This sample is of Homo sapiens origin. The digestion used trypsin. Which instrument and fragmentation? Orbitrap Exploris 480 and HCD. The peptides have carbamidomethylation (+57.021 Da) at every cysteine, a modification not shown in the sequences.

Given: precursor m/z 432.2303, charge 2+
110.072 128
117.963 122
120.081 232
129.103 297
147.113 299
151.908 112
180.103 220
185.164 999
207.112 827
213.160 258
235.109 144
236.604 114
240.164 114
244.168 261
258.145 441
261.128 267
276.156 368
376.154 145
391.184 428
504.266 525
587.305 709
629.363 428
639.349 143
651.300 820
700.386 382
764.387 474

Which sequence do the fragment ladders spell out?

From precursor m/z 432.2303 and charge 2+, the neutral mass comes to 862.446 Da.

y ladder from the C-terminus, baseline water + proton = 19.018:
y1 147.113: +128.095 = K
y2 276.156: +129.043 = E
y3 391.184: +115.028 = D
y4 504.266: +113.082 = L/I
y5 651.300: +147.034 = M(+15.99)
y6 764.387: +113.087 = L/I
Delta (MH+ - last y): 99.07 = V

Result: VLM(+15.99)LDEK, 862.447 Da (calculated). These steps cannot tell L from I.

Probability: 99%
Fragment ions: [(129.103, "y1-H2O"), (147.113, "y1"), (185.164, "a2"), (213.160, "b2"), (258.145, "y2-H2O"), (261.128, "internal LM(+15.99)"), (276.156, "y2"), (376.154, "internal M(+15.99)LD"), (391.184, "y3"), (504.266, "y4"), (587.305, "y5-CH4SO"), (651.300, "y5"), (700.386, "y6-CH4SO"), (764.387, "y6")]